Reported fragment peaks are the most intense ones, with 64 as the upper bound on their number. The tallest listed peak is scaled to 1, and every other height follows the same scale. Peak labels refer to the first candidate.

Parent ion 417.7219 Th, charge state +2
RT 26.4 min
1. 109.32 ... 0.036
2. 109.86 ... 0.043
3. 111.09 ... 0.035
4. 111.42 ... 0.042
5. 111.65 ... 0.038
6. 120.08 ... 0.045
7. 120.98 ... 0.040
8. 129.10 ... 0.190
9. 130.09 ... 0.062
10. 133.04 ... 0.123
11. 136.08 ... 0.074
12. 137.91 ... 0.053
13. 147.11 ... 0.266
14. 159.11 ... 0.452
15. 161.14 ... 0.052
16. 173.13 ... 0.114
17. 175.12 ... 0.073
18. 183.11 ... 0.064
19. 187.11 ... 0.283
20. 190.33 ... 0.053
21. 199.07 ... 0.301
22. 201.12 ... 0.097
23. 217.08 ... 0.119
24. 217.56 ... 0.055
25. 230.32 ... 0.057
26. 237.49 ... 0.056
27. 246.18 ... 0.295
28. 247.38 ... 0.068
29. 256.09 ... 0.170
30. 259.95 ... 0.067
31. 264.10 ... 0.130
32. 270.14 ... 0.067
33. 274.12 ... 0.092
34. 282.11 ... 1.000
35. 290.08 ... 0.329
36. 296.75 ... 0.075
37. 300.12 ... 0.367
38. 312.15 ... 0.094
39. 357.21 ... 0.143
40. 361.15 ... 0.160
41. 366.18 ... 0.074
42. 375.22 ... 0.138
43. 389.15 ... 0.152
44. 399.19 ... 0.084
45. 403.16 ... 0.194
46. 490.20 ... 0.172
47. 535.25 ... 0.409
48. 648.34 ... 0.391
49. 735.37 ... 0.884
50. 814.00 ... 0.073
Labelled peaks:
mz,ion
147.11,y1
246.18,y2
375.22,y3
535.25,y4
648.34,y5
735.37,y6
187.11,b2
129.10,y1-H2O
130.09,y1-NH3
357.21,y3-H2O
159.11,a2
361.15,int(SLC[+57.0215])
389.15,int(C[+57.0215]EV)
403.16,int(LC[+57.0215]E)
490.20,int(SLC[+57.0215]E)
133.04,Imm-C(cam)
Best candidate: VSLC[+57.0215]EVK, 99%
Modified residues: carbamidomethylation on C4; Molecular formula: C35H63N9O12S; Theoretical neutral mass: 833.4317 Da; Explained intensity: 51%; Cleavages seen: 6 of 6; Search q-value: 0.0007; Organism: Flavobacterium johnsoniae; Order not fixed by the main ion series: none

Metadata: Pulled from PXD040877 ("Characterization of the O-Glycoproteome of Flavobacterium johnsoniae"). Species sampled: Flavobacterium johnsoniae UW101. Sample details: strain: UW101; extract: SDS-PAGE gel bands, trypsin digest. Peptides were produced with trypsin as the protease. Instrument used: Orbitrap Fusion Lumos.